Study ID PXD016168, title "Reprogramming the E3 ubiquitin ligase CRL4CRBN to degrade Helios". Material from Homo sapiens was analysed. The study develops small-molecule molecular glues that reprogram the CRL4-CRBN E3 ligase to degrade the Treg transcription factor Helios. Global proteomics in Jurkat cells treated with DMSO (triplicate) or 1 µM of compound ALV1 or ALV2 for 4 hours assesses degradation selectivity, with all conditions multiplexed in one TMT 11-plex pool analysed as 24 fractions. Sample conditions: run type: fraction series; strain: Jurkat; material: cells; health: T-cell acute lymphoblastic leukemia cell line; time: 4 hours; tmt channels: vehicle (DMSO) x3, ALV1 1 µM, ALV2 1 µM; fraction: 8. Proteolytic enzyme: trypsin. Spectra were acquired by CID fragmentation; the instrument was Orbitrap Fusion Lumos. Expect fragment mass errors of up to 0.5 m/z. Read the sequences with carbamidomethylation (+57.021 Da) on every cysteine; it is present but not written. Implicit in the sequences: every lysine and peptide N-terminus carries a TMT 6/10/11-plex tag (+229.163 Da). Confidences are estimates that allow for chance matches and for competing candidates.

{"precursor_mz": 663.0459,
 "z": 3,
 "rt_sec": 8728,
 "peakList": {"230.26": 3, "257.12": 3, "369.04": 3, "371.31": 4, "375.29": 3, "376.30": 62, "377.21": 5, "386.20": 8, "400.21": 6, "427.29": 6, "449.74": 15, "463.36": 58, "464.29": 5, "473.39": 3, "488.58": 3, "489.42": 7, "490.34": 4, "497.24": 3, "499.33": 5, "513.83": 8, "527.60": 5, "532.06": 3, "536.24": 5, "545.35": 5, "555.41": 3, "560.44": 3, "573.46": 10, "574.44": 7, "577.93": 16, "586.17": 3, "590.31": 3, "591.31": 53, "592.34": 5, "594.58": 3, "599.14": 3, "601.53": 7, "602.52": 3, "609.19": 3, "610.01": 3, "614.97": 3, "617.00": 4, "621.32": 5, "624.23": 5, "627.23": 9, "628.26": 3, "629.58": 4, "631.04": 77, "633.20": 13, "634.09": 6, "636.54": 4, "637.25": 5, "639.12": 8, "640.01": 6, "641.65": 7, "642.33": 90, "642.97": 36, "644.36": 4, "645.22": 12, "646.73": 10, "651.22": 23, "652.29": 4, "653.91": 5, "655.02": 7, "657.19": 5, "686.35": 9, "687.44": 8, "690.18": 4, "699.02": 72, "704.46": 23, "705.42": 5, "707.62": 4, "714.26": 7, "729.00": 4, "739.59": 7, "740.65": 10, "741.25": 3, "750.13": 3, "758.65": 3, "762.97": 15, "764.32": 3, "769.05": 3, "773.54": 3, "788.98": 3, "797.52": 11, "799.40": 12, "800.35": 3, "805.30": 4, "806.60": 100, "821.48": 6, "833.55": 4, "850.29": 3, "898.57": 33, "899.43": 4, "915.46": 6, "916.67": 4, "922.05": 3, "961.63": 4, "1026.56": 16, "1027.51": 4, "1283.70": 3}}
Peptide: NVENLVQQELQSK, 99%
Modified residues: only the fixed ones; Monoisotopic mass: 1986.1151 Da; Bond coverage: 9 of 12; Protein match: Lysine-specific demethylase 5D (KDM5D, Q9BY66); Position in protein: 1453-1465; Organism: Homo sapiens; Stretches of unproven order: N1-N4
Peaks accounted for:
- y1, 376.30
- y1 isotope, 377.21
- b6++, 449.74
- y2, 463.36
- y2 isotope, 464.29
- b7++, 513.83
- y7++, 545.35
- b8++, 577.93
- y3, 591.31
- y3 isotope, 592.34
- b9-H2O++, 633.20
- b9++, 642.33
- y9++, 651.22
- b4, 686.35
- b10++, 699.02
- y4, 704.46
- y4 isotope, 705.42
- b11++, 762.97
- b12-H2O++, 797.52
- b5, 799.40
- b5 isotope, 800.35
- b12++, 806.60
- y5, 833.55
- b6, 898.57
- b6 isotope, 899.43
- y6, 961.63
- b7, 1026.56
- b7 isotope, 1027.51
- b9, 1283.70